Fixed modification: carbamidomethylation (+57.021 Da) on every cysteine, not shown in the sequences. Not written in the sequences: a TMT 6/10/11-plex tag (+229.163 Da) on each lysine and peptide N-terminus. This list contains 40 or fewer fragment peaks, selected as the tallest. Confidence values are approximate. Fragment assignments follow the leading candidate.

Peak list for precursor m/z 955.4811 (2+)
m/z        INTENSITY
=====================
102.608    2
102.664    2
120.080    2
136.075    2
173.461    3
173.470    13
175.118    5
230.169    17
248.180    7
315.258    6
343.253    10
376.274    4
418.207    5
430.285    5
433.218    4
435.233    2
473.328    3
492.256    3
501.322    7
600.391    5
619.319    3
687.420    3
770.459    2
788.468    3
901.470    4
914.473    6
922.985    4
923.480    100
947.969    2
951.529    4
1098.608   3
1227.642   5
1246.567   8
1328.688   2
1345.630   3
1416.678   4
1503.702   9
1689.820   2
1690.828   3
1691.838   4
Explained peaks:
- y1, 175.118
- y3, 435.233
- b1, 343.253
- b2, 430.285
- b3, 501.322
- b4, 600.391
- b5, 687.420
- b6, 788.468
- b7, 951.529
- b8, 1098.608
- b9, 1227.642
- b10, 1328.688
- y3-NH3, 418.207
- y5-CH4SO, 619.319
- y10-CH4SO, 1246.567
- y11-CH4SO, 1345.630
- y12-CH4SO, 1416.678
- y13-CH4SO, 1503.702
- b6-H2O, 770.459
- a1, 315.258
- a3, 473.328
- parent-CH4SO++, 923.480
- immonium F, 120.080
- immonium Y, 136.075
- whole tag, 230.169
Matches:
1. ISAVSTYFETM[Oxidation]PYR: 0.99
Mods: oxidation on M11
Monoisotopic mass: 1908.9494 Da
Precursor error: -0.9 ppm
Intensity explained: 77%
Cleavages seen: 12 of 13
Order not fixed by the main ion series: P12-Y13

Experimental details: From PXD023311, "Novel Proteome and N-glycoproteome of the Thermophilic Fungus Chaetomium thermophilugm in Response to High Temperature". Taxon: Thermochaetoides thermophila. The sample: strain: CGMCC 3.17990; material: mycelium; medium: CCM medium; time: 3 days growth; temperature: 30, 50 and 55 °C mixed in one TMT set; fraction: 6. The proteins had been digested by trypsin. MS/MS on Q Exactive Plus, fragmentation by HCD.